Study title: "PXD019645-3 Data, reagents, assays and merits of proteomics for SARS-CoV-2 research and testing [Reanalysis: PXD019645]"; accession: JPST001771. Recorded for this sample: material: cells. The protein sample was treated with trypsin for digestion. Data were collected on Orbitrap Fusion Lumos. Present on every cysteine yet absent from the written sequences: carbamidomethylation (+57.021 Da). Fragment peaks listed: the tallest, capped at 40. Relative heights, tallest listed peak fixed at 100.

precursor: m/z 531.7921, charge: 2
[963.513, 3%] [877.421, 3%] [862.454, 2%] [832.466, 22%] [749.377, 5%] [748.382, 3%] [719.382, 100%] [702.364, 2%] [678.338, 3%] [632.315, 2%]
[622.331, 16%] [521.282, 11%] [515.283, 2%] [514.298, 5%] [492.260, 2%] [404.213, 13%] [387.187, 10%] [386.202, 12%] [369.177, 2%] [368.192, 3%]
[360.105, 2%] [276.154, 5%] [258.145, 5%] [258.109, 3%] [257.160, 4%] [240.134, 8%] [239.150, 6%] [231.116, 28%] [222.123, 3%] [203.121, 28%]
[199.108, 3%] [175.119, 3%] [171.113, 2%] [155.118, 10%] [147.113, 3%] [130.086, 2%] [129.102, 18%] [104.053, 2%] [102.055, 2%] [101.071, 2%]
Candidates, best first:
1. VMLPTGAAFR: firm, 99%
Mods: none | Formula: C48H79N13O12S | Explained intensity: 60% | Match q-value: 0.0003 | Observed mass: 1061.570 Da
Fragment ions: y1 at 175.119; y5 at 521.282; y6 at 622.331; y7 at 719.382; y8 at 832.466; y9 at 963.513; b2 at 231.116; a2 at 203.121; internal-PT-CO at 171.113; internal-PT at 199.108; imm M at 104.053